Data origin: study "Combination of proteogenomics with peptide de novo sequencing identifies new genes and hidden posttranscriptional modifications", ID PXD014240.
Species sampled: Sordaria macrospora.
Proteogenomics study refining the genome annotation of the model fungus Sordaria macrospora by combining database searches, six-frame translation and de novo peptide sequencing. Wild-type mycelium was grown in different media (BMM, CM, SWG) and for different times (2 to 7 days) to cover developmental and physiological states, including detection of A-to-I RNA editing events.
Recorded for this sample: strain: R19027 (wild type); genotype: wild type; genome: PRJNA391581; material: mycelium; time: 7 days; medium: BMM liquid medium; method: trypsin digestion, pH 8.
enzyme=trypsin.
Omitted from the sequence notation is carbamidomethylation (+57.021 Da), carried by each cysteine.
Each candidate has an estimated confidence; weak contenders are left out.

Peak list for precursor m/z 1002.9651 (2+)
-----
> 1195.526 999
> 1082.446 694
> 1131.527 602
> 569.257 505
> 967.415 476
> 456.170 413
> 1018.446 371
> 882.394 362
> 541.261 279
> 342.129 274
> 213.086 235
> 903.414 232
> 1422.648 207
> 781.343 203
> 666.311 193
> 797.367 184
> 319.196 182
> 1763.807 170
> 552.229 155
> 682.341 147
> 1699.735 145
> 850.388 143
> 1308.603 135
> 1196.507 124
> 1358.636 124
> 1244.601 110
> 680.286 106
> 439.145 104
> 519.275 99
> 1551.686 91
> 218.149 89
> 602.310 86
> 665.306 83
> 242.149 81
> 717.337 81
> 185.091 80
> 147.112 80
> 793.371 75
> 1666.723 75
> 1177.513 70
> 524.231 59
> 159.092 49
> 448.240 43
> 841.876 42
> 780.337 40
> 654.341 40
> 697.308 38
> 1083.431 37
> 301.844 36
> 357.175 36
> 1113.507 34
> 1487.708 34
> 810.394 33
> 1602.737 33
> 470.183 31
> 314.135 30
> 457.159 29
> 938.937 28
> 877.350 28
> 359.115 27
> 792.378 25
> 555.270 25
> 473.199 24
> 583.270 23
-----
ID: AGIPDENILDWDM[Oxidation]AETAK
Assignment confidence: very high
Other candidates: none
Modifications: oxidation on M13
Formula: C86H133N21O32S
Theoretical neutral mass: 2003.9146 Da
Precursor mass error: +0.5 ppm
Share of listed intensity explained: 79%
Backbone bonds with an ion: 16 of 17
Protein: Saccharopine dehydrogenase [NAD(+), L-lysine-forming] (SMACR_02849, A0A8S8ZV45)
Location: 327-344
Taxon: Sordaria macrospora
Residues the ladder does not order: A1-G2
Labelled peaks: 147.112 [y1], 159.092 [imm(W)], 185.091 [internal PD-28], 213.086 [internal PD], 218.149 [y2], 242.149 [b3], 319.196 [y3], 342.129 [internal PDE], 357.175 [internal ENI], 448.240 [y4], 456.170 [internal PDEN], 519.275 [y5], 569.257 [internal PDENI], 583.270 [b6], 602.310 [y6-64], 666.311 [y6], 680.286 [b7-17], 682.341 [internal PDENIL], 697.308 [b7], 717.337 [y7-64], 781.343 [y7], 792.378 [b8-18], 793.371 [b8-17], 810.394 [b8], 850.388 [y15-64(2+)], 882.394 [y15(2+)], 903.414 [y8-64], 938.937 [y16(2+)], 967.415 [y8], 1018.446 [y9-64], 1082.446 [y9], 1131.527 [y10-64], 1177.513 [y10-18], 1195.526 [y10], 1308.603 [y11], 1422.648 [y12], 1551.686 [y13], 1666.723 [y14]